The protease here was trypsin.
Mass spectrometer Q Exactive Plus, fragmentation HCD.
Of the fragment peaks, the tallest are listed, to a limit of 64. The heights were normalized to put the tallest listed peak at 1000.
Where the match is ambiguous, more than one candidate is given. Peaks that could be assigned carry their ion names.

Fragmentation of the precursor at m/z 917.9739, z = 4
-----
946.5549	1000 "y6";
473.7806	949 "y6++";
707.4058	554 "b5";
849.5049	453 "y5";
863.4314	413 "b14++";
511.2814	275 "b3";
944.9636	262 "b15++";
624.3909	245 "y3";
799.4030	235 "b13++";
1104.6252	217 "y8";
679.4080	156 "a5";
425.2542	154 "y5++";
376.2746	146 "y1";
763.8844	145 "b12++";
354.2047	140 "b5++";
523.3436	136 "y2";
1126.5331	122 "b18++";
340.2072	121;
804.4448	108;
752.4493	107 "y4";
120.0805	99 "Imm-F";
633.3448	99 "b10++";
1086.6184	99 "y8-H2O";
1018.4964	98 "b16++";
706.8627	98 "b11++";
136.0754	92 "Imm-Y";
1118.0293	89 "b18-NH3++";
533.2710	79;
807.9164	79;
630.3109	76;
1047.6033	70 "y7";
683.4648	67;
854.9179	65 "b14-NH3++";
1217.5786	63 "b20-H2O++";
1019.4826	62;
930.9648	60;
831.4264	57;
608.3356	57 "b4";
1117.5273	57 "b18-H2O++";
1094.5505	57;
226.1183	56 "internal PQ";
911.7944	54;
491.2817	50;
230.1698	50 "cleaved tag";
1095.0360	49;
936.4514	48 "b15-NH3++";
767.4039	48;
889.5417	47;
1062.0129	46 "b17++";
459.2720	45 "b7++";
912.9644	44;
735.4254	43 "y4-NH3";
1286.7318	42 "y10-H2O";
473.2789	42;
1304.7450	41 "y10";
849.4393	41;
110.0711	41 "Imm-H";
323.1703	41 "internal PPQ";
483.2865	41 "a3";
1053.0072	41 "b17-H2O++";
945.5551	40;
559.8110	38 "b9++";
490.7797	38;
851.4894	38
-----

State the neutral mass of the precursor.
3667.866 Da, which is the difference m/z − 1.00728 multiplied by 4.

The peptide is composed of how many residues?
The peptide is 29 residues long.

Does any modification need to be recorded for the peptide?
Yes, specifically a TMT 6/10/11-plex tag on the N-terminus, oxidation on M11 and a TMT 6/10/11-plex tag on K29.

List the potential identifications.
[+229.1629]-GSHPVPISNFM[+15.9949]NAQYFSEISLGTPPQTFK[+229.1629]
ID confidence: firm

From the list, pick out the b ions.
b3, b4, b5, b7, b9, b10, b11, b12, b13, b14, b15, b16, b17 and b18.

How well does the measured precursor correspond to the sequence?
The calculated m/z comes out at 917.9760, for an error of -2.3 ppm.